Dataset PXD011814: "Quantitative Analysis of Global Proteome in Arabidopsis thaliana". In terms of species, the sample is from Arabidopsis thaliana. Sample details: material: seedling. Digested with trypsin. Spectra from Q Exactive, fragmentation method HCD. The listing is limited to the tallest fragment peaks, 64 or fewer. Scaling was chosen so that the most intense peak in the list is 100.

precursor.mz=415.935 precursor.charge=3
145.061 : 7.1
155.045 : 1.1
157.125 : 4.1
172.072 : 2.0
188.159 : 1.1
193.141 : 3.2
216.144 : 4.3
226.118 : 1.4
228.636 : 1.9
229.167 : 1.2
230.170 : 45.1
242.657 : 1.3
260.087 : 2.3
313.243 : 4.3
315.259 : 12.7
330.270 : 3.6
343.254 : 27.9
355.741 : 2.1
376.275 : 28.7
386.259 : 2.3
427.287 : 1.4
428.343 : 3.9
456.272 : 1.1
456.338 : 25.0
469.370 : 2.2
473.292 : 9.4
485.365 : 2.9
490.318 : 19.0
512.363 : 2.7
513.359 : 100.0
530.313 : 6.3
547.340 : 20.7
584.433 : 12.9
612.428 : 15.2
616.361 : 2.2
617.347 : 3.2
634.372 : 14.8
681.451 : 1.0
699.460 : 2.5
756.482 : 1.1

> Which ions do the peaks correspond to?
376.28 [y1 +K(tmt)] | 490.32 [y2 +N] | 547.34 [y3 +G] | 634.37 [y4 +S] | 343.25 [b1 +(tmt)-L] | 456.34 [b2 +L] | 513.36 [b3 +G] | 612.43 [b4 +V] | 699.46 [b5 +S] | 756.48 [b6 +G] | 473.29 [y2-17] | 530.31 [y3-17] | 616.36 [y4-18] | 617.35 [y4-17] | 681.45 [b5-18] | 315.26 [a1] | 428.34 [a2] | 485.37 [a3] | 584.43 [a4] | 145.06 [int. SG] | 172.07 [int. GN] | 230.17 [cleaved tag]

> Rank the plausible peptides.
{"(tmt)-LLGVSGNK(tmt)": "99%"}